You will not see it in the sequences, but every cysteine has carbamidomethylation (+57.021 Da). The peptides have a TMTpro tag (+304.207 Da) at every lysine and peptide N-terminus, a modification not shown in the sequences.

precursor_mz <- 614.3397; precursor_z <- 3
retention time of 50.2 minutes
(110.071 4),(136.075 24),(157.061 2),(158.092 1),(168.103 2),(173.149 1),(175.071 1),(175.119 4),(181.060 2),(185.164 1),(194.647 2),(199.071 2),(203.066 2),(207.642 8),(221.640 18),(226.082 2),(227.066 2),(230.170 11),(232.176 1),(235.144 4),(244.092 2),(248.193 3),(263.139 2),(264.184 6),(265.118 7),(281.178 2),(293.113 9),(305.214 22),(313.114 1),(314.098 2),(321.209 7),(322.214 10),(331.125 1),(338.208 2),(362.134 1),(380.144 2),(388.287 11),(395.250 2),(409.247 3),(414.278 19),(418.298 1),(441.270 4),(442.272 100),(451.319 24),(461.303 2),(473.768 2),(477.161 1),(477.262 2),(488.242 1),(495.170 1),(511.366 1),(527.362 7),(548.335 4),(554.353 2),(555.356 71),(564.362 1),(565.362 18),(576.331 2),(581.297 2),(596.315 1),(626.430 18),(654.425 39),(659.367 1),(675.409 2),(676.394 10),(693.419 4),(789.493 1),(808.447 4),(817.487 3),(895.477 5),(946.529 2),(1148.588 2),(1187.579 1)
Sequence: HLVYESDQNK
Confidence in the match: secure
Molecular formula: C69[13C]14H131N17[15N]4O25
Monoisotopic mass: 1839.9976 Da
Precursor error: -0.2 ppm
Share of listed intensity explained: 80%
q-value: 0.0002
From protein: Calumenin (Calu, O35887)
Order taken from the database: none
Peaks accounted for:
- 442.272: b1
- 555.356: b2
- 654.425: b3
- 451.319: y1
- 136.075: immonium Y
- 305.214: whole tag
- 414.278: a1
- 221.640: b1(2+)
- 626.430: a3
- 565.362: y2
- 676.394: y3-17
- 293.113: int(YE)
- 265.118: int(YE-28)
- 527.362: a2
- 895.477: y5
- 693.419: y3
- 110.071: immonium H
- 235.144: int(VY-28)
- 808.447: y4
- 548.335: y2-17
- 409.247: b4(2+)
- 817.487: b4
- 473.768: b5(2+)
- 946.529: b5
- 263.139: int(VY)
- 1148.588: b7
- 380.144: int(YES)
- 203.066: int(SD)
- 675.409: y3-18
- 244.092: int(DQ)
- 313.114: int(SDQ-18)
- 362.134: int(YES-18)
- 789.493: a4
- 1187.579: y7
- 495.170: int(YESD)
- 175.071: int(SD-28)
- 331.125: int(SDQ)

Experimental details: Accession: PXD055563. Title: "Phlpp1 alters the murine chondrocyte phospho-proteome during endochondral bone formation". The specimen is from Mus musculus. Sample conditions: material: chondrocytes; extract: total protein (unenriched); fraction: 02. Enzyme used for proteolysis: trypsin. Source instrument: Orbitrap Fusion Lumos.